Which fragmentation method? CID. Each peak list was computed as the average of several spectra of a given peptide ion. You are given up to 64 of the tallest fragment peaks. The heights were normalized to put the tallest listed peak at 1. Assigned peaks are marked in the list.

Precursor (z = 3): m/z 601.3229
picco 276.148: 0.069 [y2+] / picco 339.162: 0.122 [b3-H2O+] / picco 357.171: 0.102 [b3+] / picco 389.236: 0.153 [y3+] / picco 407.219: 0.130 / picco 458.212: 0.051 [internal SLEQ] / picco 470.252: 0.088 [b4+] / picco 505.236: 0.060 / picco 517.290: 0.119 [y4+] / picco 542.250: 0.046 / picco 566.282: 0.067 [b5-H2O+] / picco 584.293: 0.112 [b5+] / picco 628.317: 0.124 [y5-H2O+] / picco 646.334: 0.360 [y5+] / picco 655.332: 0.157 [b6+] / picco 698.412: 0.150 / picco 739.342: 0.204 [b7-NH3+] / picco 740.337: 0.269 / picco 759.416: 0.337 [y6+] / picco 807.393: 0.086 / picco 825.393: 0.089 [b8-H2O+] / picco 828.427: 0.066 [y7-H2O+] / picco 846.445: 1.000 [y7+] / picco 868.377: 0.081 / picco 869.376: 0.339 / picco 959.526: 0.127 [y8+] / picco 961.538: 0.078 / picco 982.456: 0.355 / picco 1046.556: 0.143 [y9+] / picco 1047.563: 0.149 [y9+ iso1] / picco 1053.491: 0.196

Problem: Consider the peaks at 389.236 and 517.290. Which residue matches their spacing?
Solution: It works out to 128.054, which fits glutamine (Q) (residue mass 128.059).

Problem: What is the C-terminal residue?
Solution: K = lysine.

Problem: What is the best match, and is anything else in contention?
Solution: ENLINATSISLEQLEK - 0.99

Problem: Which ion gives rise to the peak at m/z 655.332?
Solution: The ion observed at m/z 655.332 is b6+. It represents the first 6 residues (ENLINA), charge 1+.